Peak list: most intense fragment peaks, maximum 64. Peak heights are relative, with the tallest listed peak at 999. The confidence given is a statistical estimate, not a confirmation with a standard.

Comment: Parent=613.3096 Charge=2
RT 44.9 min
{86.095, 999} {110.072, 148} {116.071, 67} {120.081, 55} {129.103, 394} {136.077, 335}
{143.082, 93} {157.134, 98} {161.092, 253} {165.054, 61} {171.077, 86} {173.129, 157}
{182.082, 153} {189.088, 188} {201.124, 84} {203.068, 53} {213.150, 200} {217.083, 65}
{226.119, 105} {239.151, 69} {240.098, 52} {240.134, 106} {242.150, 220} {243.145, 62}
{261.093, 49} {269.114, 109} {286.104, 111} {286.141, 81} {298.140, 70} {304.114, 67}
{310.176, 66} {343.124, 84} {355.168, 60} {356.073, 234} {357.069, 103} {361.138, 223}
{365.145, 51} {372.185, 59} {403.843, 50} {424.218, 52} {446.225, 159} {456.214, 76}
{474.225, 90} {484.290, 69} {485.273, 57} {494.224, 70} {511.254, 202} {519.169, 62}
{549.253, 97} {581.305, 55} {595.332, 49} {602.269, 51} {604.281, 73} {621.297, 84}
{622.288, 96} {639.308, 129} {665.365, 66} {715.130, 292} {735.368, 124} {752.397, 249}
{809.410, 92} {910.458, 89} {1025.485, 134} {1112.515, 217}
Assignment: TSDGIIQKNSY
Posterior probability: 0.99
Modifications: none; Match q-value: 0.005
Identified fragments: immonium L/I = 86.095, immonium Y = 136.077, a2 = 161.092, b2-H2O = 171.077, y1 = 182.082, b2 = 189.088, internal SD = 203.068, internal IQ = 242.150, internal KN = 243.145, y2 = 269.114, b3-H2O = 286.104, internal DGI = 286.141, b3 = 304.114, b4-H2O = 343.124, b4 = 361.138, y3-H2O = 365.145, a5 = 446.225, b5-H2O = 456.214, b5 = 474.225, internal IQKN = 484.290, y4-NH3 = 494.224, y4 = 511.254, y5-H2O = 621.297, y5-NH3 = 622.288, y5 = 639.308, y6-NH3 = 735.368, y6 = 752.397

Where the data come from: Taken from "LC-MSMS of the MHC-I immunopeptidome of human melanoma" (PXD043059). Material from Homo sapiens was analysed. Experimental condition: extract: MHC class I immunoprecipitated peptides. No digest: the peptides were measured without adding a protease. The spectra were recorded on orbitrap.